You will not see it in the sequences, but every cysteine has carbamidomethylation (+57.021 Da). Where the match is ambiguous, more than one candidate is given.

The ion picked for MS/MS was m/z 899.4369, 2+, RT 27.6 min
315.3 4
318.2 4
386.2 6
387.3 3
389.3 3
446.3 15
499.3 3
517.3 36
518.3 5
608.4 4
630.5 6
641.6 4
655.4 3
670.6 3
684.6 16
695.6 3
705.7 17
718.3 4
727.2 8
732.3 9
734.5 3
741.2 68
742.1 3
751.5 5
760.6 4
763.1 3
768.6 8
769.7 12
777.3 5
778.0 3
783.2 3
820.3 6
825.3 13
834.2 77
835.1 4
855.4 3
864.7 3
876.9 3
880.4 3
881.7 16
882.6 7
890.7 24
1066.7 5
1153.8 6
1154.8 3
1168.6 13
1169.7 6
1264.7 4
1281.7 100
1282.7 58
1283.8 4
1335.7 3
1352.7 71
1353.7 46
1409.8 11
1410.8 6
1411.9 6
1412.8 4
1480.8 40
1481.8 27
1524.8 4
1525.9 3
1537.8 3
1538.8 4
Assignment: CIIEESGEHIIAGAGEL
ID confidence: 0.99
Runners-up: -
Formula: C76H124N20O28S; Calculated monoisotopic mass: 1796.8615 Da; From protein: Elongation factor 2 (EEF2, P13639); Protein positions: 536-552; Taxon: Homo sapiens; Neutral mass: 1796.859 Da; Termini: one end was not made by the enzyme; Residues whose order the peaks leave open: C1-I2, G7-I10
Fragment annotation:
mz,ion
318.2,y3
389.3,y4
446.3,y5
517.3,y6
630.5,y7
1066.7,y11
1153.8,y12
1282.7,y13
1524.8,y15
763.1,y15^2
387.3,b3
732.3,b6
1168.6,b10
1281.7,b11
1352.7,b12
1409.8,b13
705.7,b13^2
1480.8,b14
741.2,b14^2
1537.8,b15
769.7,b15^2
834.2,b16^2
890.7,precursor-18^2
518.3,y6+i
1154.8,y12+i
1169.7,b10+i
1283.8,y13+i
1353.7,b12+i
1410.8,b13+i
1481.8,b14+i
1525.9,y15+i
1538.8,b15+i

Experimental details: The analysed material came from Homo sapiens. Recorded for this sample: strain: Expi293F; material: purified protein from PI-PLC-released cell supernatant; genotype: transient expression of HA-NTNG2; extract: HA affinity purification, in-gel chymotrypsin digest. Protein cleavage by chymotrypsin. Run on LTQ Orbitrap Velos. Expect fragment mass errors of up to 0.5 m/z.